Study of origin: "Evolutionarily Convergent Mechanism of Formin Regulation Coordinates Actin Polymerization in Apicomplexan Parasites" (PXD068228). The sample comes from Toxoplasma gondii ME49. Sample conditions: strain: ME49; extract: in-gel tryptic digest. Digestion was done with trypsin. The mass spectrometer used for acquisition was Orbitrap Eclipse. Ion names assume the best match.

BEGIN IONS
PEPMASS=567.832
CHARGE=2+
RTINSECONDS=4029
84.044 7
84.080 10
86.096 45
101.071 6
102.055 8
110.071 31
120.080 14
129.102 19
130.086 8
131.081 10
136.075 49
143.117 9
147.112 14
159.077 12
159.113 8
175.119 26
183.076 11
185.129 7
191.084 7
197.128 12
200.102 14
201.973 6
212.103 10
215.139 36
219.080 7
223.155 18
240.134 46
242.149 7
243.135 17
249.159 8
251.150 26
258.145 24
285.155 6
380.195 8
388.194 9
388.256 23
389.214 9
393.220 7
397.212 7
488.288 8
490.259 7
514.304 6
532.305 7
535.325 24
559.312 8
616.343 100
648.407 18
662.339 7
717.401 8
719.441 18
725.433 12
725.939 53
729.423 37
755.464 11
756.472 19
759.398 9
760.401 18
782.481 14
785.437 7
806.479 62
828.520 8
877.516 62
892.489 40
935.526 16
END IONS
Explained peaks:
y1 +K: 147.112
y3 +LQ: 388.256
y4 +F: 535.325
y5 +L: 648.407
y6 +A: 719.441
y7 +S: 806.479
y8 +A: 877.516
b2 +AS: 159.077
b3 +V: 258.145
y1-18: 129.102
y1-17: 130.086
b3-18: 240.134
a2: 131.081
parent-17^2: 559.312
imm Q-17: 84.044
imm K-17: 84.080
imm L/I: 86.096
imm Q: 101.071
imm F: 120.080
Ranked matches:
- ASVASALFLQK (very high)
Chemical formula: C52H87N13O15
Monoisotopic mass: 1133.6445 Da
Share of listed intensity explained: 36%
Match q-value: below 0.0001